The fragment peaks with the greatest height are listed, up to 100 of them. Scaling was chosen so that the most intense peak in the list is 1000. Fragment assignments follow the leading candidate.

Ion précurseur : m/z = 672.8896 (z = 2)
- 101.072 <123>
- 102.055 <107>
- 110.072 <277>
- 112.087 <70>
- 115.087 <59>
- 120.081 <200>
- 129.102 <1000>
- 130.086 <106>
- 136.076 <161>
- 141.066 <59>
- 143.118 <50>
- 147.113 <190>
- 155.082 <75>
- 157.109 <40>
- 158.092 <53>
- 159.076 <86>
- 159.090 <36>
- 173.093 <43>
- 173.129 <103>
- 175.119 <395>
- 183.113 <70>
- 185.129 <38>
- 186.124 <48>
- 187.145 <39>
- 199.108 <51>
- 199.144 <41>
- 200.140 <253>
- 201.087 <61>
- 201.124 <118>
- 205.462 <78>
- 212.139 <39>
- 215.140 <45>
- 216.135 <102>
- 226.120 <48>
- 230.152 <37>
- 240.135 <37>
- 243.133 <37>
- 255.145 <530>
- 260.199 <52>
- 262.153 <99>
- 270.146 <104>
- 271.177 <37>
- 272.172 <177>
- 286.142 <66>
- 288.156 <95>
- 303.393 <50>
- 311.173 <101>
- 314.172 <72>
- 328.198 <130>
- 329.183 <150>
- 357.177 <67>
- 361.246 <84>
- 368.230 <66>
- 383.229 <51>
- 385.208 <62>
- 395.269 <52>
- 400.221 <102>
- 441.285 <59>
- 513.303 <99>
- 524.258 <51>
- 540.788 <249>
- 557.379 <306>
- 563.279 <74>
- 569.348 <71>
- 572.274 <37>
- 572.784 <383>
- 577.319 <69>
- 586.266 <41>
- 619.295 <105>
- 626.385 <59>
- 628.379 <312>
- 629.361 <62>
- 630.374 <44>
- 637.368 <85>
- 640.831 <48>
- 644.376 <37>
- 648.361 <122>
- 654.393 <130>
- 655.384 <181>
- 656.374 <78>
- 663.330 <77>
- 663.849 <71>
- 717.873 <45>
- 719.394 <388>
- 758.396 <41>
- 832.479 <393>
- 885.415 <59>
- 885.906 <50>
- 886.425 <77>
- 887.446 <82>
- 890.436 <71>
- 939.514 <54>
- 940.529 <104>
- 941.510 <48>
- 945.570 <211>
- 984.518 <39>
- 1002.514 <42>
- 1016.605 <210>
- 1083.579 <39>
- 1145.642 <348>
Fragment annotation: 147.11: y1 | 260.20: y2 | 361.25: y3 | 577.32: y5 | 648.36: y6 | 719.39: y7 | 832.48: y8 | 945.57: y9 | 1016.61: y10 | 1145.64: y11 | 637.37: y12^2 | 200.14: b2 | 329.18: b3 | 400.22: b4 | 513.30: b5 | 626.39: b6 | 129.10: y1-H2O | 130.09: y1-NH3 | 183.11: b2-NH3 | 311.17: b3-H2O | 314.17: internal EAL | 102.06: immonium E
Peptide matches: {"AKEALIAASETLK": "99%"}
Elemental formula: C59H105N15O20
Error: -1.0 ppm

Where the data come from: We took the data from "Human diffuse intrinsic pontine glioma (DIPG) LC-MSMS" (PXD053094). The sample was taken from Homo sapiens. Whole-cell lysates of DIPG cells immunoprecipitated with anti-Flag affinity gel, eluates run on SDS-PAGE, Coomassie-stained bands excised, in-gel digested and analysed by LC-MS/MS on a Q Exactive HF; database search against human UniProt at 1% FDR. Conditions of this sample: material: anti-Flag immunoprecipitate from whole-cell lysate; extract: Flag affinity pull-down, SDS-PAGE gel bands. The proteins had been digested by trypsin. MS instrument: Q Exactive HF | fragmentation: HCD.